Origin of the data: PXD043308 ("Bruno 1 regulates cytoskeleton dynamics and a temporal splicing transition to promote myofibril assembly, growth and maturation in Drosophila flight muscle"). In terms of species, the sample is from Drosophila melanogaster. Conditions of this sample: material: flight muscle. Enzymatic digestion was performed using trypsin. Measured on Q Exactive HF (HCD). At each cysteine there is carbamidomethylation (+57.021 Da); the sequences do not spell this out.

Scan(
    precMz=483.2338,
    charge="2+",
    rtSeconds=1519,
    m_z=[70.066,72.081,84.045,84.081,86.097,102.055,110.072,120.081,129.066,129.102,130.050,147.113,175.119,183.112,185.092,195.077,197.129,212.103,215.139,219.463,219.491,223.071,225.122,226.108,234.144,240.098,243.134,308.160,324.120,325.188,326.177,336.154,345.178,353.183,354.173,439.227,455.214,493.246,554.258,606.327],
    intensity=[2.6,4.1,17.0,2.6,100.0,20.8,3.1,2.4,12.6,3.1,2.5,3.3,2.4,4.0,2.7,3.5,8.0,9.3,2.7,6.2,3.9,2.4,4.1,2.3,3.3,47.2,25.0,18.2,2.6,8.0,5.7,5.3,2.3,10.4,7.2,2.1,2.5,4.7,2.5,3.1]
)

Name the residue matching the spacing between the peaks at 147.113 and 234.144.
A gap of 87.031 fits serine (S), residue mass 87.032.

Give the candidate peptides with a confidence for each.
{"ETELMQSK": 0.98}

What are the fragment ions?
[(84.045, "imm(E-H2O)"), (84.081, "imm(K-NH3)"), (86.097, "imm(L/I)"), (102.055, "a1+"), (129.102, "y1-H2O+"), (147.113, "y1+"), (234.144, "y2+"), (345.178, "y3-NH3+"), (455.214, "b4-H2O+"), (493.246, "y4+"), (606.327, "y5+")]

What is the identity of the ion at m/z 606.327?
Ion y5+ is the peak at m/z 606.327: the last 5 residues (LMQSK), charge 1+.

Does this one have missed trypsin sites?
Zero missed sites.